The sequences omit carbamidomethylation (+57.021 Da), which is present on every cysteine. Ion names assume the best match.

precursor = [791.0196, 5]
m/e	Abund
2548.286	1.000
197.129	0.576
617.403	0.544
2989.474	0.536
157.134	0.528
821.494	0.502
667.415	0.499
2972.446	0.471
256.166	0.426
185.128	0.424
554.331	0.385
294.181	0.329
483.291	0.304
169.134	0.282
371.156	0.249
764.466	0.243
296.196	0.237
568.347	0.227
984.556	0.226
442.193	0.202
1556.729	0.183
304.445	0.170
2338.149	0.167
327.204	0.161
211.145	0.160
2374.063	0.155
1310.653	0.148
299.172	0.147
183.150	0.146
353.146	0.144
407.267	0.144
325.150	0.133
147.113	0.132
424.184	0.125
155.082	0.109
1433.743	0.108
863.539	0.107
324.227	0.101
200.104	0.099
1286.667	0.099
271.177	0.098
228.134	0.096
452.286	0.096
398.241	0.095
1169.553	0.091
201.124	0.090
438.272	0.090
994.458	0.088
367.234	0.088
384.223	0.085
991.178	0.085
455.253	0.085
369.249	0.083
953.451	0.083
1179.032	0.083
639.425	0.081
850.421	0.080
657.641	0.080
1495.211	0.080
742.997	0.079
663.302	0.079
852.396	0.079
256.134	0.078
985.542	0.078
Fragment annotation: 147.113 (y1), 155.082 (PG internal), 157.134 (a2), 169.134 (VP-28 internal), 183.150 (PI-28 internal), 185.128 (b2), 197.129 (VP internal), 200.104 (AAG internal), 201.124 (SL internal), 211.145 (PI internal), 228.134 (AGV internal), 256.166 (b3), 294.181 (y2), 296.196 (VPV internal), 299.172 (AAGV internal), 324.227 (PII internal), 327.204 (AIAA internal), 369.249 (b4), 371.156 (PGTD internal), 407.267 (y3), 442.193 (PGTDA internal), 568.347 (b7), 617.403 (y5), 667.415 (b8), 764.466 (b9), 821.494 (y7), 850.421 (y14^2+), 863.539 (b10), 984.556 (y8), 1286.667 (y11), 1433.743 (y12), 2338.149 (y20), 2548.286 (y22), 2972.446 (y27-17), 2989.474 (y27)
Suggested sequence: AIAIAAGVPVVPGTDAPITSLHEAHEFSNTYGFPIIFK (confidence 0.99)
PTMs: none
Formula: C185H280N44O52
Precursor error: -0.1 ppm
Intensity explained: 73%
Bond coverage: 19 of 37
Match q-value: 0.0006
Protein match: Pyruvate carboxylase, mitochondrial (PC, P11498)
Protein's organism: Homo sapiens
Measured neutral mass: 3950.062 Da

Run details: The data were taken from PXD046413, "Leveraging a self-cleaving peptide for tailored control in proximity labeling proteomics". This one is from Homo sapiens. Sample conditions: material: cells; extract: streptavidin pull-down of biotinylated proteins. Proteins were cut into peptides with trypsin. Acquisition was done on Q Exactive HF. Peaks come from MaxQuant's processed lists, in which most multiply charged fragments are given as 1+.